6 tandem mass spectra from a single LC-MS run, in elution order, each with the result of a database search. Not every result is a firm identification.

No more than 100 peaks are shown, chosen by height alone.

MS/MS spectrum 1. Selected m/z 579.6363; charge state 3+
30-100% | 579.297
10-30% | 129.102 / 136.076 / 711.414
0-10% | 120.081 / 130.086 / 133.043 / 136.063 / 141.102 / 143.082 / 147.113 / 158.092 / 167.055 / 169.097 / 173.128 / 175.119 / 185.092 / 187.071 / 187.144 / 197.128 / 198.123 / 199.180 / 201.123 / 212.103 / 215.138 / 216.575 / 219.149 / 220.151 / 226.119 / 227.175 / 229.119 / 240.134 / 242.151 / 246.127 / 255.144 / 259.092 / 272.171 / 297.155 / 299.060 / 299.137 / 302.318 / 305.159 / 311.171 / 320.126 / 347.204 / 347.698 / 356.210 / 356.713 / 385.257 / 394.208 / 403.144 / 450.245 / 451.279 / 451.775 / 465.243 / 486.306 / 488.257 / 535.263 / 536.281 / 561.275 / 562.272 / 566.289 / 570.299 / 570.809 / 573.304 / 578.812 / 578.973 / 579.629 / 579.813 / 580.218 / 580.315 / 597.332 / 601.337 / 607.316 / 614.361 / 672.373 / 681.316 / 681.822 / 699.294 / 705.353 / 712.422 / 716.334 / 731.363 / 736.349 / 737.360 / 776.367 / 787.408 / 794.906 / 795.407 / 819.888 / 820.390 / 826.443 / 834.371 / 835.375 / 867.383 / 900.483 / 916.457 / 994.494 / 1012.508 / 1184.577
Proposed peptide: AAPALQATGEDPQTLPR isolated at M+1
Estimated confidence: 95%
Ions assigned: b2 143.082, y1-NH3 158.092, y1 175.119, b3 240.134, y2-NH3 255.144, y2 272.171, b4 311.171, y6-H2O²⁺ 347.204, y6-NH3²⁺ 347.698, y6²⁺ 356.210, y6²⁺ 13C 356.713, y3 385.257, TGED internal 403.144, y4 486.306, precursor-H2O³⁺ 573.304, y5-NH3 597.332, y5 614.361, y6 711.414, y6 13C 712.422, y7 826.443, y9-H2O 994.494, y9 1012.508, y11 1184.577

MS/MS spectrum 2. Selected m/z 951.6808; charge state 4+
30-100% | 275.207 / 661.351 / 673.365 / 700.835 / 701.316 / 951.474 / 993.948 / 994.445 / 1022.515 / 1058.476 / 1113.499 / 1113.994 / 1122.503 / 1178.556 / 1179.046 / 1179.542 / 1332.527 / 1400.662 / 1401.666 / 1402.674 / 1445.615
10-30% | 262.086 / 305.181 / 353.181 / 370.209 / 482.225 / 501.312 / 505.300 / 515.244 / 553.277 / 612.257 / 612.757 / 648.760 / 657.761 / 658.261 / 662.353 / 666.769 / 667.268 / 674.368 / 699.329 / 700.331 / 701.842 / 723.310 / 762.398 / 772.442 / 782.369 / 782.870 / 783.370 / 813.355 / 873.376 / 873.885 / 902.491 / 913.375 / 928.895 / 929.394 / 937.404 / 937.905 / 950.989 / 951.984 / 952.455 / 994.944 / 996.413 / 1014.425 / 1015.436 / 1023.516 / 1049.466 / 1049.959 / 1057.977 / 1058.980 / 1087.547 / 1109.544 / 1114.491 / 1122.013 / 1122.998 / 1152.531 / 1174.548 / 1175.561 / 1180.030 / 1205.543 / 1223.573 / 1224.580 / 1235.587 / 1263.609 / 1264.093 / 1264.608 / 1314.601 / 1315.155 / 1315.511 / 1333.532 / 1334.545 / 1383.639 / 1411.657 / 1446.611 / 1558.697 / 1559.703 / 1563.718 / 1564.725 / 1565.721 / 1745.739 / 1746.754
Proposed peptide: STGIEHC(+57.02)QTC(+57.02)TGILQQLQC(+57.02)TTC(+57.02)NSPYTPSSDKK isolated at M+3
Estimated confidence: 95%
Ions assigned: TC(+57.02) internal 262.086, y2 275.207, LQQ internal 370.209, PSSDK internal 515.244, b12-H2O²⁺ 657.761, b12-NH3²⁺ 658.261, y6 661.351, y6 13C 662.353, b12²⁺ 666.769, b12²⁺ 13C 667.268, b13²⁺ 723.310, y7 762.398, y15²⁺ 873.376, y15²⁺ 13C 873.885, b8 913.375, y16-NH3²⁺ 928.895, y16-NH3²⁺ 13C 929.394, y16²⁺ 937.404, y16²⁺ 13C 937.905, y17²⁺ 993.948, y17²⁺ 13C 994.445, y17²⁺ 13C2 994.944, b9-H2O 996.413, b9 1014.425, b9 13C 1015.436, y9 1022.515, y9 13C 1023.516, y18-NH3²⁺ 1049.466, y18-NH3²⁺ 13C 1049.959, y18²⁺ 1057.977, y18²⁺ 13C 1058.476, y18²⁺ 13C2 1058.980, y10 1109.544, y19-NH3²⁺ 1113.499, y19-NH3²⁺ 13C 1113.994, y19-NH3²⁺ 13C2 1114.491, y19²⁺ 1122.013, y20²⁺ 1178.556, y22²⁺ 1263.609, b12-NH3 1315.511, b12 1332.527, b12 13C 1333.532, b12 13C2 1334.545, b13 1445.615, b13 13C 1446.611, b14 1558.697, b14 13C 1559.703, y15 1745.739, y15 13C 1746.754

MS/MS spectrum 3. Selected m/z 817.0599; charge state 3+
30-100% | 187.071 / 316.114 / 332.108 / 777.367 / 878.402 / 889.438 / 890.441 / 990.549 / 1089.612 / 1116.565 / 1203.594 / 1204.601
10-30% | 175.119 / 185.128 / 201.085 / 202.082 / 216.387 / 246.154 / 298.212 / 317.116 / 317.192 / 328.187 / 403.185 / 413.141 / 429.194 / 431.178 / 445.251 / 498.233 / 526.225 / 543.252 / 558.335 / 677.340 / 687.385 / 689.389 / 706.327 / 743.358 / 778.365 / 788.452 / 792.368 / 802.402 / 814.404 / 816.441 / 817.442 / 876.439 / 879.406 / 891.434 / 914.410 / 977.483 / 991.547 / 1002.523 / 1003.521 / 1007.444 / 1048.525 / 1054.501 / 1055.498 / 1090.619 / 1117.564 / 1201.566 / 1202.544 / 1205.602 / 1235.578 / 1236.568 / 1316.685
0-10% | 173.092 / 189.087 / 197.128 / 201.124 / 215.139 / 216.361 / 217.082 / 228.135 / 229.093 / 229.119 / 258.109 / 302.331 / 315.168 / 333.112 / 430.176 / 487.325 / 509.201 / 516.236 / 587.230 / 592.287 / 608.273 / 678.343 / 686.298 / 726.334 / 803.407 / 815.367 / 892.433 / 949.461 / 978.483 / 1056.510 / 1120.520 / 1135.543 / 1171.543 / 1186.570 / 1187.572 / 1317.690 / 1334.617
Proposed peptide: AEEQEVEVINATSATVANSC(+57.02)AVR isolated at M+1
Estimated confidence: 85%
Lower-ranked matches: AEEQEVEVIN(+0.98)ATSATVANSC(+57.02)AVR [5%]
Either deamidation, or the instrument picked a heavier isotope.
Ions assigned (first sequence): a2 173.092, y1 175.119, b2 201.085, b5 587.230, y5 592.287, b6 686.298, y6 706.327, y7 777.367, y7 13C 778.365, y8 876.439, b8 914.410, y9 977.483, y9 13C 978.483, y10 1048.525, y11 1135.543

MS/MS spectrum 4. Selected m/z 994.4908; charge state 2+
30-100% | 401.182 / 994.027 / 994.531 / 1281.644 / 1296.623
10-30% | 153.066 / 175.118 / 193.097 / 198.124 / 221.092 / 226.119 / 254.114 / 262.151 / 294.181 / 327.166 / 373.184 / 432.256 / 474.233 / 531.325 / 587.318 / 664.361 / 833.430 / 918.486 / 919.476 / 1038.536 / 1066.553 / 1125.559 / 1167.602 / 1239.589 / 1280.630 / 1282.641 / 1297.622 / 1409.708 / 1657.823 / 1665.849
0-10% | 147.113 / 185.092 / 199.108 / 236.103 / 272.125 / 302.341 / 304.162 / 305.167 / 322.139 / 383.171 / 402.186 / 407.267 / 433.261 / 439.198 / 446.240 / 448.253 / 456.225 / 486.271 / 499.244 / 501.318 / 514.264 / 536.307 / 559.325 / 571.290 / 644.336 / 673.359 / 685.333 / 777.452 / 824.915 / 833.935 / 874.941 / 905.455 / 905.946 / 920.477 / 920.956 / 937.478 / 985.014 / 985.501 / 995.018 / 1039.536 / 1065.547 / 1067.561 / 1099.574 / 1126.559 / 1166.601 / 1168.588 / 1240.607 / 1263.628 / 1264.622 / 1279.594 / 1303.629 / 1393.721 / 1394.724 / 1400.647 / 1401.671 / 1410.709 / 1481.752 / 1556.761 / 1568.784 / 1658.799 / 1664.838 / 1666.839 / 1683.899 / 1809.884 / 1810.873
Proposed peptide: GYTPSSIN(+0.98)TFC(+57.02)QVVGISR isolated at M+1
Estimated confidence: 75%
Lower-ranked matches: GYTPSSINTFC(+57.02)QVVGISR isolated at M+2 [15%]
Either deamidation, or the instrument picked a heavier isotope.
Ions assigned (first sequence): y1 175.118, a2 193.097, b2 221.092, PSS-H2O internal 254.114, y2 262.151, PSS internal 272.125, b3 322.139, b4-H2O 401.182, b4-H2O 13C 402.186, y4 432.256, y4 13C 433.261, y5 531.325, y15-NH3²⁺ 824.915, y15²⁺ 833.430, y15²⁺ 13C 833.935, y16-H2O²⁺ 874.941, y8 918.486, y9 1065.547, y9 13C 1066.553, y9 13C2 1067.561, y10 1166.601, y10 13C 1167.602, y11-H2O 1263.628, y11-H2O 13C 1264.622, y11 1281.644, y11 13C 1282.641, y12 1394.724, y13 1481.752, y14 1568.784, y15 1665.849, y15 13C 1666.839

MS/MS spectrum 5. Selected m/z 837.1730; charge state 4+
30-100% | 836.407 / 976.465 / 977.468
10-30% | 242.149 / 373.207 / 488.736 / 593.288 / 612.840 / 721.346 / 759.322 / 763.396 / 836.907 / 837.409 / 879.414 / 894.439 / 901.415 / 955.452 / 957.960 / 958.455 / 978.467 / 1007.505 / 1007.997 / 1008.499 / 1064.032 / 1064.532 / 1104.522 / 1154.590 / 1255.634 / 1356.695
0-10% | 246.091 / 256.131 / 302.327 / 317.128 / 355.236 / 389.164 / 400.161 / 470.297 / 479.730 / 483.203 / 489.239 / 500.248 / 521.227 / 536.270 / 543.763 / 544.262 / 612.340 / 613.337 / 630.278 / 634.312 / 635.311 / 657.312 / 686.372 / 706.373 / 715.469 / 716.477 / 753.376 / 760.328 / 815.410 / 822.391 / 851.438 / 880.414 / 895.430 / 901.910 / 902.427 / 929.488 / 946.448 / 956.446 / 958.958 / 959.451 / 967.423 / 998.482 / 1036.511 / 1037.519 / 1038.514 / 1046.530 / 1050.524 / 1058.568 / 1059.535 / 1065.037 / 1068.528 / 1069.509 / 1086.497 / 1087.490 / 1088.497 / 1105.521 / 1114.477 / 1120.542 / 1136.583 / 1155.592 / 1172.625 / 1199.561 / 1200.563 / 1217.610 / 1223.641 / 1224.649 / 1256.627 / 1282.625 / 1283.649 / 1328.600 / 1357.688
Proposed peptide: KNAADGSDPVLMESEKELVIIQPGTSIC(+57.02)WR isolated at M+2
Estimated confidence: 99%
Ions assigned: IQ internal 242.149, PGT internal 256.131, KELV internal 470.297, y8-H2O²⁺ 479.730, y8²⁺ 488.736, y8²⁺ 13C 489.239, b5 500.248, y3 521.227, y9-H2O²⁺ 543.763, y9-H2O²⁺ 13C 544.262, y4 634.312, y4 13C 635.311, y12-H2O²⁺ 706.373, y5 721.346, b8 759.322, b8 13C 760.328, y6 822.391, y7 879.414, y7 13C 880.414, b17²⁺ 901.415, b17²⁺ 13C 901.910, b10 955.452, b18²⁺ 957.960, y8-H2O 958.455, y8-H2O 13C 959.451, y8 976.465, y8 13C 977.468, y8 13C2 978.467, b19-H2O²⁺ 998.482, b19²⁺ 1007.505, b11-H2O 1050.524, b20²⁺ 1064.032, b20²⁺ 13C 1064.532, b20²⁺ 13C2 1065.037, b11 1068.528, y9-H2O 1086.497, y9-NH3 1087.490, y9-NH3 13C 1088.497, y9 1104.522, y9 13C 1105.521, b12 1199.561, b12 13C 1200.563, y10 1217.610, b13 1328.600

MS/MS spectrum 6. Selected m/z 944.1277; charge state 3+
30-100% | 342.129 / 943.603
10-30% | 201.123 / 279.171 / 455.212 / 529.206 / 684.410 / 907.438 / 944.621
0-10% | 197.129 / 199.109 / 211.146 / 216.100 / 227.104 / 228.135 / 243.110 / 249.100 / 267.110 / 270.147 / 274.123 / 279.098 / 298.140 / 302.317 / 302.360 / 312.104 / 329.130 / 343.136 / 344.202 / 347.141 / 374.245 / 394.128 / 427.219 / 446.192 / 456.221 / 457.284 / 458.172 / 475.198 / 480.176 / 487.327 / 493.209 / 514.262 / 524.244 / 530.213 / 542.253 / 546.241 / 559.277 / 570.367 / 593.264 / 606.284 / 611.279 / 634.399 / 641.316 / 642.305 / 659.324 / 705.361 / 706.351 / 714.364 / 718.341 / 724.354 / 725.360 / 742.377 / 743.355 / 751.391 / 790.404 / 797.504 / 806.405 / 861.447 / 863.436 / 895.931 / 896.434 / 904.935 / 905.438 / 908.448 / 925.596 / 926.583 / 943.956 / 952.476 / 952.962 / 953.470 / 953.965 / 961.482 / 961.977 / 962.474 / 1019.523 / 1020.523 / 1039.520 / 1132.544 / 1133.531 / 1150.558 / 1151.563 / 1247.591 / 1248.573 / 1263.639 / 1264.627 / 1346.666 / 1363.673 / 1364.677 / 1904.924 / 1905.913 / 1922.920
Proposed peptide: QSMQAITDKFNVTTENLPEDLSSLF isolated at M+2
Estimated confidence: 99%
Ions assigned: b2 216.100, y2 279.171, b3-H2O 329.130, PED internal 342.129, PED internal 13C 343.136, b3 347.141, TTEN internal 446.192, b4-NH3 458.172, b4 475.198, b5-NH3 529.206, b5-NH3 13C 530.213, PEDLS internal 542.253, b5 546.241, b6-H2O 641.316, b6-NH3 642.305, b6 659.324, b13-NH3²⁺ 724.354, b7-NH3 743.355, b16-H2O²⁺ 895.931, b16-H2O²⁺ 13C 896.434, b16²⁺ 904.935, b16²⁺ 13C 905.438, y8 907.438, y8 13C 908.448, b17-H2O²⁺ 952.476, b17-NH3²⁺ 952.962, b17-NH3²⁺ 13C 953.470, b17-NH3²⁺ 13C2 953.965, b17²⁺ 961.482, b17²⁺ 13C 961.977, b17²⁺ 13C2 962.474, b10-H2O 1132.544, b10-NH3 1133.531, b10 1150.558, b10 13C 1151.563, b11-NH3 1247.591, y11 1263.639, b11 1264.627, b12-NH3 1346.666, b12 1363.673, b12 13C 1364.677, b17-NH3 1904.924, b17-NH3 13C 1905.913

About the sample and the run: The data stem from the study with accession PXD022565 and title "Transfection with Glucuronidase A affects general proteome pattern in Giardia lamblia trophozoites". Sample species: Giardia duodenalis assemblage B. The study tests how stable transfection with a plasmid expressing a foreign gene (E. coli glucuronidase A, GusA, with a puromycin resistance marker) changes the whole proteome of Giardia lamblia WBC6 trophozoites. Untransfected and GusA-transfected trophozoites were compared by label-free shotgun proteomics with three biological replicates each and three repeat injections. Sample details: strain: WBC6; material: trophozoites; genotype: wild type (untransfected); medium: modified TYI-S-33. The enzyme used for digestion was trypsin. Instrument: Q Exactive HF, HCD.